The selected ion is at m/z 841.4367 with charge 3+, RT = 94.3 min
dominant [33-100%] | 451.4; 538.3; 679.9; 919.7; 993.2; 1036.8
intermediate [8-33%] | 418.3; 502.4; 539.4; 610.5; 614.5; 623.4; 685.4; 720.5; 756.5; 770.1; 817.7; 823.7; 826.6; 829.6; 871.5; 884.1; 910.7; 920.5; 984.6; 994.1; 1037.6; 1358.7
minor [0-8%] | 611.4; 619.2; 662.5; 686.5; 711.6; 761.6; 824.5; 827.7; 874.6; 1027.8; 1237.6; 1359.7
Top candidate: (tmtpro)-LSEEC(cam)NSLSDVLDAFSK(tmtpro) [very high]
Mods: a TMTpro tag on the N-terminus, carbamidomethylation on C5 and a TMTpro tag on K17
Monoisotopic mass: 2521.2867 Da
Error: +0.6 ppm
Explained intensity: 71%
Cleavages seen: 9 of 16
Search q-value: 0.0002
Protein: FAST kinase domain-containing protein 2, mitochondrial (FASTKD2, Q9NYY8)
Taxon: Homo sapiens
Neutral mass: 2521.288 Da
Peak identities: 451.4 is y1, 538.3 is y2, 685.4 is y3, 756.5 is y4, 871.5 is y5, 984.6 is y6, 418.3 is b1, 1237.6 is b8, 619.2 is b8²⁺, 720.5 is b10²⁺, 770.1 is b11²⁺, 826.6 is b12²⁺, 884.1 is b13²⁺, 919.7 is b14²⁺, 993.2 is b15²⁺, 1036.8 is b16²⁺, 610.5 is b8-H2O²⁺, 711.6 is b10-H2O²⁺, 910.7 is b14-H2O²⁺, 1027.8 is b16-H2O²⁺, 539.4 is y2 isotope, 686.5 is y3 isotope

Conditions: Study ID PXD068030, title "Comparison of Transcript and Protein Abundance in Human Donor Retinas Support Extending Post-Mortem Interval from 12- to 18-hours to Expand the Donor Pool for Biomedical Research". The biological source of the sample is Homo sapiens. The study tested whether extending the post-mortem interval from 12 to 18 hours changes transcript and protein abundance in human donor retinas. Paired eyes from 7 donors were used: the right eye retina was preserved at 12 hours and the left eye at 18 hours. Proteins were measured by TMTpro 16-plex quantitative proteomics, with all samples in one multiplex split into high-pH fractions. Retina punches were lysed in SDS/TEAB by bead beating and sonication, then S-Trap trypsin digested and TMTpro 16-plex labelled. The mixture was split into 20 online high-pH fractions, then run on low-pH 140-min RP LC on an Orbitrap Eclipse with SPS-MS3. Sample details: material: retina (macular punch inferior to fovea); mixed in multiplex: post-mortem interval 12 h and 18 h, 7 donors; fraction: high pH fraction 29% acetonitrile. Proteolytic enzyme: trypsin. The peptide ions were fragmented by CID; the mass spectrometer was Orbitrap Eclipse. Expect fragment mass errors of up to 0.5 m/z.